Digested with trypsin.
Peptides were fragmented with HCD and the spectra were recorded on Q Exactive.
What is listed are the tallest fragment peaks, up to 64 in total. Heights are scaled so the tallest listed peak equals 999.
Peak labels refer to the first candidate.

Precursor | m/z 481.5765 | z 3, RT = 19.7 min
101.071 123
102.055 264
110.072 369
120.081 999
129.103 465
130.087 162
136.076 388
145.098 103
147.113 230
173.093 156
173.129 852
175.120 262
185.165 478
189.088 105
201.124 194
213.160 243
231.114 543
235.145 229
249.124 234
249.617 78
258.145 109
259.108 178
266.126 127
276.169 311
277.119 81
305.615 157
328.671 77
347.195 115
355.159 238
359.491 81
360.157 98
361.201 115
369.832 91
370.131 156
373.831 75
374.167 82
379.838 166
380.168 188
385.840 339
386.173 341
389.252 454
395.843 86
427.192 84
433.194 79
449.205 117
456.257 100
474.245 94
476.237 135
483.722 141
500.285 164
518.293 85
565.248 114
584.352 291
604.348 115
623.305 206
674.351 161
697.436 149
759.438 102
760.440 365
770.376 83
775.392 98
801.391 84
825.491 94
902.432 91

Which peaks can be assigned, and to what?
* 147.11 = y1
* 347.20 = y3
* 476.24 = y4
* 623.31 = y5
* 770.38 = y6
* 129.10 = b2++
* 130.09 = y1-NH3
* 258.15 = y2-H2O
* 235.15 = b4-H2O++
* 328.67 = b6-NH3++
* 102.06 = imm(E)
* 120.08 = imm(F)

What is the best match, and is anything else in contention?
KKTEGEFFEAEK (confidence 99%)

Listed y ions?
y1, y3, y4, y5 and y6.

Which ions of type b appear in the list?
b2.

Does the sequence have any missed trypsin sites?
It contains 2, located after K1 and K2.